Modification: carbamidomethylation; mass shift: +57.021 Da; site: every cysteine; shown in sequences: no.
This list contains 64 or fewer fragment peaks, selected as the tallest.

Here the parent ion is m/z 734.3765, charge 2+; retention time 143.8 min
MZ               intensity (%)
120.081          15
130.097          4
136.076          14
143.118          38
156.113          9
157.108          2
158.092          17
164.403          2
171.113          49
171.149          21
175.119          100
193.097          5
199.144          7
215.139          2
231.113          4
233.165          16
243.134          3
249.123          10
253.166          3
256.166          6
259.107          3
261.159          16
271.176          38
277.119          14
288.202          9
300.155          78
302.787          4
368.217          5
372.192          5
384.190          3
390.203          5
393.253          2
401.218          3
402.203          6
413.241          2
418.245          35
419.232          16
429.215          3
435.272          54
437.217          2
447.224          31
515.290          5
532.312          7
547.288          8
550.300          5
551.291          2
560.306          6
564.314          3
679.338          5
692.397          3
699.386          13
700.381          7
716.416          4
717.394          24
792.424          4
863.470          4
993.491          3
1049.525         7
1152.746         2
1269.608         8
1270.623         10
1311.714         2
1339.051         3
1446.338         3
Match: VVGYGEALELFDR
How sure: secure
Elemental formula: C67H102N16O21
Monoisotopic mass: 1466.7405 Da
Mass error: -1.4 ppm
Share of listed intensity explained: 31%
Bond coverage: 9 of 12
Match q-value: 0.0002
Protein match: Phosphopentomutase (deoB, B4EWA2)
Observed mass: 1466.738 Da
Termini: one end was not made by the enzyme
Order not fixed by the main ion series: G5-E6, F11-D12
Peaks accounted for:
mz,ion
120.08,Imm-F
136.08,Imm-Y
157.11,y1-H2O
158.09,y1-NH3
171.15,a2
175.12,y1
199.14,b2
256.17,b3
372.19,internal-ELF-H2O
390.20,internal-ELF
401.22,b4-H2O
419.23,b4
437.22,y3
550.30,y4
679.34,y5
792.42,y6
863.47,y7
1049.53,y9
1269.61,y11

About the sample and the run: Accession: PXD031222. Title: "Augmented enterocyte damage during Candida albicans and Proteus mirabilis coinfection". The study's record names Candida albicans and Proteus mirabilis HI4320. Sample details: strain: HI4320; medium: KBM cell culture medium; treatment: none (unconditioned medium); time: 5 h. The protease used was trypsin. These spectra were measured on Q Exactive HF.